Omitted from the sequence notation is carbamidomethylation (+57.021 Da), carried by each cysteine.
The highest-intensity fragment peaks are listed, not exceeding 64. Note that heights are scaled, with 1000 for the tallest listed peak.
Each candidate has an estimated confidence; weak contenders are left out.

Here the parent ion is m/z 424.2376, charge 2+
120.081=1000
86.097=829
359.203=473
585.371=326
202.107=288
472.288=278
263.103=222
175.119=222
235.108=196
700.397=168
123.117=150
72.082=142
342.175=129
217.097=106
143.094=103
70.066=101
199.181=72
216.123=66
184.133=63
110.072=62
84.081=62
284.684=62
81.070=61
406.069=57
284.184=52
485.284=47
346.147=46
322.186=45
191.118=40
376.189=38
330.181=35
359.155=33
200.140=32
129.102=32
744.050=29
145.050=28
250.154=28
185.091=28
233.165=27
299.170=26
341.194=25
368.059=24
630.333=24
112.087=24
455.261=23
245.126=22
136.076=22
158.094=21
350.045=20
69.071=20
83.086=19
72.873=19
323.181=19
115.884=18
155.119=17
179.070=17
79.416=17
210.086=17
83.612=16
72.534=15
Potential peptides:
1) FDILPSR (secure)
Monoisotopic mass: 846.4600 Da | Precursor mass error: +0.8 ppm | Intensity explained: 67% | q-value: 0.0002 | Order not shown by the fragments: P5-S6
Fragment assignments:
70.07: imm P
86.10: imm L/I
112.09: imm R-NH3
120.08: imm F
158.09: y1-NH3
175.12: y1
185.09: internal PS
235.11: a2
245.13: y2-NH3
263.10: b2
284.18: y5-H2O++
341.19: y3-H2O
342.18: y3-NH3
359.20: y3
376.19: b3
455.26: y4-NH3
472.29: y4
585.37: y5
700.40: y6

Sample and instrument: The digest was prepared with trypsin. Fragmentation by HCD; spectra measured on Q Exactive HF.